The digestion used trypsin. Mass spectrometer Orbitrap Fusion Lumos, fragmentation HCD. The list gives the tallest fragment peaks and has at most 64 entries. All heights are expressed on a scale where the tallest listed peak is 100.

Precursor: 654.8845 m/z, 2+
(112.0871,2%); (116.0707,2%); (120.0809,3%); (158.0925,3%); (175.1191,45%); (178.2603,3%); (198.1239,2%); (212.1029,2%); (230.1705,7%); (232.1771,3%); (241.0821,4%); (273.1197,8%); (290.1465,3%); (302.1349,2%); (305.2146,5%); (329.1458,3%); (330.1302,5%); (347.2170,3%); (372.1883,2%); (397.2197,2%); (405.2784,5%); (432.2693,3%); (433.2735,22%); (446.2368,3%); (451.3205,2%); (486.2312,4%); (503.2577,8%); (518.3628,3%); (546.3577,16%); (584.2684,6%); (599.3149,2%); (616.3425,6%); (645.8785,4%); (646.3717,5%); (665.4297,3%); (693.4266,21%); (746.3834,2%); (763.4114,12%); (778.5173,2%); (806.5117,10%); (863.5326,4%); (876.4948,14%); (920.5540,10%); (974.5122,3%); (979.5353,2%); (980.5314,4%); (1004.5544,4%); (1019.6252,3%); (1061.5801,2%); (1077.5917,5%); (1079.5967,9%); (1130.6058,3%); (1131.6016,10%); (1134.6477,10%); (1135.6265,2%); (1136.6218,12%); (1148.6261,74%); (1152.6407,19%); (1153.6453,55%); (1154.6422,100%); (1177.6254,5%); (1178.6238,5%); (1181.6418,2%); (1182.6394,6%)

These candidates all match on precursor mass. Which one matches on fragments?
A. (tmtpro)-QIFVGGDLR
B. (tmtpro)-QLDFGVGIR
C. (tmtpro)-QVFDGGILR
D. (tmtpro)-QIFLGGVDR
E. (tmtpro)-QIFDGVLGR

(D)
Matched b and y ions per candidate: 8 for A, 6 for B, 4 for C, 15 for D and 8 for E.

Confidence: confident
Explained peaks: 112.0871 -> immonium R-NH3 | 120.0809 -> immonium F | 158.0925 -> y1-NH3 | 175.1191 -> y1 | 273.1197 -> y2-NH3 | 290.1465 -> y2 | 305.2146 -> cleaved tag | 329.1458 -> int. GGVD | 372.1883 -> y3-NH3 | 405.2784 -> a1 | 433.2735 -> b1 | 446.2368 -> y4 | 486.2312 -> y5-NH3 | 503.2577 -> y5 | 518.3628 -> a2 | 546.3577 -> b2 | 599.3149 -> y6-NH3 | 616.3425 -> y6 | 645.8785 -> prec-H2O²⁺ | 646.3717 -> prec-NH3²⁺ | 665.4297 -> a3 | 693.4266 -> b3 | 746.3834 -> y7-NH3 | 763.4114 -> y7 | 778.5173 -> a4 | 806.5117 -> b4 | 863.5326 -> b5 | 876.4948 -> y8 | 920.5540 -> b6 | 1019.6252 -> b7 | 1134.6477 -> b8